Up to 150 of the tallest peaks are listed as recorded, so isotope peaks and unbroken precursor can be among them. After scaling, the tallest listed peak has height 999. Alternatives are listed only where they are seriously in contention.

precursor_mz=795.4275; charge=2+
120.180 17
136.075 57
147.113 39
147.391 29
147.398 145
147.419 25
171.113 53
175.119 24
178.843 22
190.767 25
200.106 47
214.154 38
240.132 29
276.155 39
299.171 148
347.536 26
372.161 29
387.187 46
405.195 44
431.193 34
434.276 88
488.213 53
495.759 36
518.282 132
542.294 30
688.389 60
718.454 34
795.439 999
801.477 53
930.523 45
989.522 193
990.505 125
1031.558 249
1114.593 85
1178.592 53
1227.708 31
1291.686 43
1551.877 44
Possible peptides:
- VAQLM(ox)TEIAVLEEK (very strong, 99%)
PTMs: oxidation on M5
Chemical formula: C69H120N16O24S
Monoisotopic mass: 1588.8382 Da
Mass error: +1.4 ppm
Bond coverage: 11 of 13
Species: Trichoplusia ni
Observed mass: 1588.840 Da
Residues whose order the peaks leave open: V1-A2, A9-V10
Marked peaks:
- y1, 147.113
- b2, 171.113
- y2, 276.155
- b3, 299.171
- y3-H2O, 387.187
- y3, 405.195
- y4, 518.282
- y6, 688.389
- y7, 801.477
- y8, 930.523
- y9, 1031.558
- y10-CH4SO, 1114.593
- y10, 1178.592
- y11, 1291.686

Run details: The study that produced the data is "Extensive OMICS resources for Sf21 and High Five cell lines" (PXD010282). Species listed for the study: Spodoptera frugiperda and Trichoplusia ni. Experimental condition: strain: High Five; material: cells; extract: tryptic peptides, high pH reversed-phase prefractionated; method: MaxQuant Andromeda peak list, HCD FTMS. enzyme=trypsin. These are deconvoluted peaks, so an ion of higher charge, the precursor included, can appear at its 1+ m/z.